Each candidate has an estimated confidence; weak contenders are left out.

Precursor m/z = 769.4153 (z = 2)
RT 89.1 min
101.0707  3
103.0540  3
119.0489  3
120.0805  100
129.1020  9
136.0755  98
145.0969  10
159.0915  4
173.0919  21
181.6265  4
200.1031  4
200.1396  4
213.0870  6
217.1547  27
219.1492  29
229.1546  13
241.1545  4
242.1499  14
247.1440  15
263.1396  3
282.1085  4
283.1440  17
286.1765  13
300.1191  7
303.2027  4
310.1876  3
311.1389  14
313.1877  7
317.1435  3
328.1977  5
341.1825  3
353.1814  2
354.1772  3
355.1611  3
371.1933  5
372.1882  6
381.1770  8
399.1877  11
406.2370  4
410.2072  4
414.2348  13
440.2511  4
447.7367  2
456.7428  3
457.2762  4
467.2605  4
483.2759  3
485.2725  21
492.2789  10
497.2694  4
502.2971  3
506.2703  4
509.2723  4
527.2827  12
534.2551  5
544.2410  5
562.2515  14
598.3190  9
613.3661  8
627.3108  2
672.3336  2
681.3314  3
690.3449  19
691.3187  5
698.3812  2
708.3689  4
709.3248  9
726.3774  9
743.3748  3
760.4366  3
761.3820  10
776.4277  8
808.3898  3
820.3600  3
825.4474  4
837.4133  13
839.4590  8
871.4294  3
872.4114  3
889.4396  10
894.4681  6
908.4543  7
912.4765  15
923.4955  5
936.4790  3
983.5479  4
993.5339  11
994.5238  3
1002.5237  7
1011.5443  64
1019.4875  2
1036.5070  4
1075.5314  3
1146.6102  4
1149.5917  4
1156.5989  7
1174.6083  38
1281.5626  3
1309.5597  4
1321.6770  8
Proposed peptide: TAIQAKPDSVYFVV
Reliability: 99%
Modified residues: none
Elemental formula: C72H112N16O21
Theoretical neutral mass: 1536.8188 Da
Error: -1.8 ppm
Matched intensity: 70%
Backbone bonds with an ion: 10 of 13
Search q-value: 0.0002
Cleavage: one end was not made by the enzyme
Peak identities: y2 217.1547; y4 527.2827; b2 173.0919; b3 286.1765; b4 414.2348; b5 485.2725; b6 613.3661; b8 825.4474; b9 912.4765; b9 2+ 456.7428; b10 1011.5443; b11 1174.6083; b12 1321.6770; y4-H2O 509.2723; b5-H2O 467.2605; b9-H2O 894.4681; b9-H2O 2+ 447.7367; b10-H2O 993.5339; b10-NH3 994.5238; b10-H2O 2+ 497.2694; b11-H2O 1156.5989; a2 145.0969; a5 457.2762; a10 983.5479; a11 1146.6102; internal-QA 200.1031; internal-AK 200.1396; internal-PD 213.0870; internal-FV-CO 219.1492; internal-IQ 242.1499; internal-FV 247.1440; internal-VY 263.1396; internal-PDS-H2O 282.1085; internal-YF-CO 283.1440; internal-PDS 300.1191; internal-YF 311.1389; internal-AIQ 313.1877; internal-QAK 328.1977; internal-KPD 341.1825; internal-PDSV 399.1877; internal-VYF 410.2072; internal-PDSVY 562.2515; immonium Q 101.0707; immonium F 120.0805; immonium Y 136.0755

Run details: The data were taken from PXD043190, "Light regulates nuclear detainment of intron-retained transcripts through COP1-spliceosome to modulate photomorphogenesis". organism=Arabidopsis thaliana. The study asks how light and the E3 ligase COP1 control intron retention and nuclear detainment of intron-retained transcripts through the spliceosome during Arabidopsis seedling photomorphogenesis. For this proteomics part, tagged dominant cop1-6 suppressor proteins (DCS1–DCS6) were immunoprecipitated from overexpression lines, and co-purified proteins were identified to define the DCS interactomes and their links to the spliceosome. Sample conditions: genotype: DCS2 overexpression (YFP tag); treatment: immunoprecipitation bait DCS2 (YFP tag). Protease used: trypsin. Fragmentation by HCD; spectra measured on Orbitrap Fusion.